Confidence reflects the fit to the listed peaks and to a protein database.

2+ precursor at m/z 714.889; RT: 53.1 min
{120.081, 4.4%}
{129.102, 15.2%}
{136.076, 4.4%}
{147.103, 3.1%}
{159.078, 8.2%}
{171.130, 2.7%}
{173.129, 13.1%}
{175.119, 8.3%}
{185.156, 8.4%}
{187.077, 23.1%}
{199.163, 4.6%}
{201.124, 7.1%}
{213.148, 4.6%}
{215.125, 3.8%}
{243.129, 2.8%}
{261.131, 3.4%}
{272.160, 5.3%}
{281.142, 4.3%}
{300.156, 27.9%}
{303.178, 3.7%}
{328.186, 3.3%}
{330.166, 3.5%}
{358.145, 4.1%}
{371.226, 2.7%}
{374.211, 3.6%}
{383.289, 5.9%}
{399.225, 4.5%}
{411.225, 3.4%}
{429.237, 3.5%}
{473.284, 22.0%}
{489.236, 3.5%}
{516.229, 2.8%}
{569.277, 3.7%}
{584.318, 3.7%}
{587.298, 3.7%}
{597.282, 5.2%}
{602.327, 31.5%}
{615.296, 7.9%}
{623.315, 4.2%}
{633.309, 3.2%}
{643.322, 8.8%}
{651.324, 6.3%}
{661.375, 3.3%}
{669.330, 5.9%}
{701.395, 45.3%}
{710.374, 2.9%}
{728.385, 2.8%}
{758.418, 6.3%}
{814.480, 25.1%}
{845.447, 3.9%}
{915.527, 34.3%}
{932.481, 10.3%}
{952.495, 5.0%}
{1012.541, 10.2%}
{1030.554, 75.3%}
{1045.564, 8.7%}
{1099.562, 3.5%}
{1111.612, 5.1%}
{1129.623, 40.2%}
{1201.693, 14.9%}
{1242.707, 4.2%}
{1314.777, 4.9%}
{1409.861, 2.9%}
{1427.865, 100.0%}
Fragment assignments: 175.119: y(1) +R | 303.178: y(2) +Q | 473.284: y(4) +GL | 602.327: y(5) +E | 701.395: y(6) +V | 814.480: y(7) +L | 915.527: y(8) +T | 1030.554: y(9) +D | 1129.623: y(10) +V | 1242.707: y(11) +I | 300.156: b(3) +GEI | 399.225: b(4) +V | 615.296: b(6) +DT | 728.385: b(7) +L | 584.318: y(5)-H2O | 1012.541: y(9)-H2O | 1111.612: y(10)-H2O | 710.374: b(7)-H2O | 159.078: a(2) | 272.160: a(3) | 371.226: a(4) | 328.186: internal IVD | 330.166: internal DTL | 429.237: internal IVDT
Plausible peptides: {"GEIVDTLVEGLQR": "99%"}
Modifications: none
Formula: C61H105N17O22
Calculated mass: 1427.7620 Da
Backbone bonds with an ion: 10 of 12
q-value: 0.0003
Precursor neutral mass: 1427.763 Da
Residues whose order the peaks leave open: G1-E2, G10-L11

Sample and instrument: Proteins were proteolysed with trypsin.